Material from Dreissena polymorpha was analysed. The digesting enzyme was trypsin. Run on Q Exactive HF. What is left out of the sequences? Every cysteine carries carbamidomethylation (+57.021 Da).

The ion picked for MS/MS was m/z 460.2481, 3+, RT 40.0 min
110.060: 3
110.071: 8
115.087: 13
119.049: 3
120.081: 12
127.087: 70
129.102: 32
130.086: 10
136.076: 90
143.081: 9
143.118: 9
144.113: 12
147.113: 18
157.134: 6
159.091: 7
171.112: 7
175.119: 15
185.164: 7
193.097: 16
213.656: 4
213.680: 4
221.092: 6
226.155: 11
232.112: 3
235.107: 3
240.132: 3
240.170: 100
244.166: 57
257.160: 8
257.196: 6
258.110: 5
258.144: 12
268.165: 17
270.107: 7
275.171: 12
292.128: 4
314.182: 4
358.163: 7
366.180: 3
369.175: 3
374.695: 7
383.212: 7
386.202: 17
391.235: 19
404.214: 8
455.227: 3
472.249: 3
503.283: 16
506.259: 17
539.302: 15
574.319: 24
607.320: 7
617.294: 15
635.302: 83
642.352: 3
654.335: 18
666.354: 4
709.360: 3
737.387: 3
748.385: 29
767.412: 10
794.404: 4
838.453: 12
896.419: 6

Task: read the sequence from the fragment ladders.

The 3+ precursor at m/z 460.2481 corresponds to a neutral mass of 1377.722 Da.

With water plus a proton (19.018) as the starting point, the y ladder from the C-terminus reads:
y1 147.113: +128.095 = K
y2 275.171: +128.058 = Q
y3 404.214: +129.043 = E
y4 503.283: +99.069 = V
y5 574.319: +71.036 = A
y6 737.387: +163.068 = Y
y7 794.404: +57.017 = G
From: last y ion; to: whole peptide (MH+); difference: 584.33 = a stretch of undetermined residues

b ladder as read from the N-terminus, with a proton (1.007) as the base:
b2 143.081: +142.074 = a mass that would fit A + A
b3 314.182: +171.101 = K(+43.01)
b5 472.249: +158.067 = maybe A + S, or G + T; order not shown
b7 642.352: +170.103 = maybe A + V, or G + L/I; order not shown

The complement of y 794.404 lies 113.08 from b 472.249: L/I

Sequence with mass gaps: <gap 142.074>K(carb)<gap 158.067>LGYAVEQK. I and L are not distinguished.

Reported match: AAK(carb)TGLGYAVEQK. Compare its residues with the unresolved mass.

- AA: calculated 142.074, observed 142.074
- TG: calculated 158.069, observed 158.067
Calculated mass 1377.725 Da; observed 1377.722 Da.

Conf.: very likely
Matched peaks:
  115.087 a2
  129.102 y1-H2O
  130.086 y1-NH3
  136.076 immonium Y
  143.081 b2
  147.113 y1
  257.160 y2-H2O
  258.144 y2-NH3
  275.171 y2
  292.128 int(GYA)
  314.182 b3
  386.202 y3-H2O
  404.214 y3
  455.227 b5-NH3
  472.249 b5
  503.283 y4
  574.319 y5
  642.352 b7
  737.387 y6
  794.404 y7